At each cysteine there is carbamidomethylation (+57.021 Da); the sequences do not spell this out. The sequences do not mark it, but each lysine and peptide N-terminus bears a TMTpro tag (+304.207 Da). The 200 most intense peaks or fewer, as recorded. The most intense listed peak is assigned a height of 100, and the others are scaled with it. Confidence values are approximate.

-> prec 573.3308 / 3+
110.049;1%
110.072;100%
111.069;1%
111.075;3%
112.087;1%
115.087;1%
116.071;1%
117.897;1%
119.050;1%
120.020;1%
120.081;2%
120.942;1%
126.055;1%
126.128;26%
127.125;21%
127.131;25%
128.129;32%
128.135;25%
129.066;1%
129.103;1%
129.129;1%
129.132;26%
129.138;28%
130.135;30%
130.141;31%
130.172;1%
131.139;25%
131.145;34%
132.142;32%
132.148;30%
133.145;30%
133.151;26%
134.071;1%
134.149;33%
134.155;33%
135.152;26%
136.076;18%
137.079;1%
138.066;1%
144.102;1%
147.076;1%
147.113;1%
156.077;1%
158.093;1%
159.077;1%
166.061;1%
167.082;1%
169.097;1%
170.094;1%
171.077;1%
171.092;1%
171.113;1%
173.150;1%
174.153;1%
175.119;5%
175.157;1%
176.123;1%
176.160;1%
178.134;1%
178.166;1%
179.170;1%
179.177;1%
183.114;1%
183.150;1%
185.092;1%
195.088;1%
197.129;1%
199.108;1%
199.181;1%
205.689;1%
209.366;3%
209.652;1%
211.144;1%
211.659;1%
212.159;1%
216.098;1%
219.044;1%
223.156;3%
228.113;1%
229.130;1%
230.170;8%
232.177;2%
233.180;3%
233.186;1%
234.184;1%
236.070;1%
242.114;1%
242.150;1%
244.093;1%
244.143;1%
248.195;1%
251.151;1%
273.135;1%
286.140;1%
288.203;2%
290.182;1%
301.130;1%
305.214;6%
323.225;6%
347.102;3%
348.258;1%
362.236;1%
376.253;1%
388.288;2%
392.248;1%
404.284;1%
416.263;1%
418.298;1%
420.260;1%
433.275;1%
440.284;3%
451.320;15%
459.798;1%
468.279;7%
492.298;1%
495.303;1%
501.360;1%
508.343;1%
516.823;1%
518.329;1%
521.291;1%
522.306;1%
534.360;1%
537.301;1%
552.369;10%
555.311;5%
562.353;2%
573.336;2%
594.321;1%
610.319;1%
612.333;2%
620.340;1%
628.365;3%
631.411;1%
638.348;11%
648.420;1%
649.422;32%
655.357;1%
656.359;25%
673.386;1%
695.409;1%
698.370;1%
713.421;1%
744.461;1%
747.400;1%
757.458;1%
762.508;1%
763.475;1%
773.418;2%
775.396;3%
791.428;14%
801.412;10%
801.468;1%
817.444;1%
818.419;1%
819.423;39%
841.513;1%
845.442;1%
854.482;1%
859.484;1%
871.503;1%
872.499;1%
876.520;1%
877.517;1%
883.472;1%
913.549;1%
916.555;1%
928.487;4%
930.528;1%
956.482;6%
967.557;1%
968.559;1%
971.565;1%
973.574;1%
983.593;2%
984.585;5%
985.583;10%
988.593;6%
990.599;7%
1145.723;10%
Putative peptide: YSTYHIPTK
P(correct): 99%
Mods: only the fixed ones | Formula: C68[13C]14H126N14[15N]4O21 | Monoisotopic mass: 1716.9696 Da | Mass error: +0.6 ppm | Bonds covered: 8 of 8 | Protein's organism: Homo sapiens | Precursor neutral mass: 1716.971 Da | Residues whose order the peaks leave open: none
Ion assignments:
imm(H) 110.072
imm(H) 13C 111.075
reporter 126.128
reporter 127.125
reporter 127.131
reporter 128.129
reporter 128.135
reporter 129.129
reporter 129.132
reporter 129.138
reporter 130.135
reporter 130.141
reporter 131.139
reporter 131.145
reporter 132.142
reporter 132.148
reporter 133.145
reporter 133.151
reporter 134.149
reporter 134.155
reporter 135.152
imm(Y) 136.076
imm(Y) 13C 137.079
int(PT-CO) 171.113
int(IP-CO) 183.150
int(PT) 199.108
int(IP) 211.144
int(HI-CO) 223.156
int(HI) 251.151
int(YH-CO) 273.135
int(YH) 301.130
intact tag 305.214
a1 440.284
y1 451.320
b1 468.279
y2-H2O 534.360
b2-H2O 537.301
y2 552.369
b2 555.311
precursor+++ 573.336
a3 628.365
y3-H2O 631.411
b3-H2O 638.348
y3 649.422
b3 656.359
y4 762.508
a4 791.428
b4-H2O 801.412
b4 819.423
a5 928.487
b5 956.482

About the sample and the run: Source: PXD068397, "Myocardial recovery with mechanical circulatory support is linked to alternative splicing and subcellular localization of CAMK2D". organism=Homo sapiens. The digest was prepared with trypsin. Run on Q Exactive HF-X. Processing: isotope clusters collapsed and converted to charge 1; other peaks left as measured.